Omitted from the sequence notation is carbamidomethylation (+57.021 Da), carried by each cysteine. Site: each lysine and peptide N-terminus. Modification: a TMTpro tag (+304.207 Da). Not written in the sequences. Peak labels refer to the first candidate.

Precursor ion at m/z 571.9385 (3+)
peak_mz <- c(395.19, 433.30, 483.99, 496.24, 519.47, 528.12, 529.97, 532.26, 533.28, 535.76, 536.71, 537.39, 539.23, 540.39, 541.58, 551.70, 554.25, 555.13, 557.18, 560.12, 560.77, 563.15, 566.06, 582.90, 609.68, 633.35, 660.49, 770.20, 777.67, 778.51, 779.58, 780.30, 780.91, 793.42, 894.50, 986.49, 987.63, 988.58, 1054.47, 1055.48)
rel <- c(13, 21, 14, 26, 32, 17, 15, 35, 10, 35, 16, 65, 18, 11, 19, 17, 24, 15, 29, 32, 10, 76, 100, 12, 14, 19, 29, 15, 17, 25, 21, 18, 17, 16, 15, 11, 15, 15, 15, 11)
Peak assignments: 395.19: y3, 433.30: b2, 496.24: y4, 532.26: b7-18^2 or b3, 541.58: b7^2, 566.06: prec-18^3, 582.90: y9-18^2, 609.68: b8^2, 633.35: y5, 660.49: b4 or b9^2, 793.42: y6, 894.50: y7, 1054.47: y8, 1055.48: y8+i
Interpretation: GAVQCTCHTGYR 99%
Formula: C64[13C]7H113N21[15N]2O22S2; Monoisotopic mass: 1712.8047 Da; Precursor mass error: -6.5 ppm; Share of listed intensity explained: 37%; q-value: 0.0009; Protein match: Low-density lipoprotein receptor-related protein 4 (LRP4, O75096); Observed mass: 1712.794 Da; Order not fixed by the main ion series: G1-A2, V3-Q4, G10-R12

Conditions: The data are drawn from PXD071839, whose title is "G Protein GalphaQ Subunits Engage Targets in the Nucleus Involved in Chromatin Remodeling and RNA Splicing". Sample organism: Homo sapiens. Conditions of this sample: strain: HEK293A; material: cells; extract: streptavidin pulldown of biotinylated proteins; multiplexed conditions: Galphaq(Q209L)-TurboID, Galphaq(wild type)-TurboID, TurboID-CaaX control. Proteolytic enzyme: trypsin. Acquisition details: instrument Orbitrap Fusion, fragmentation CID. Fragment m/z values are accurate only to about 0.5.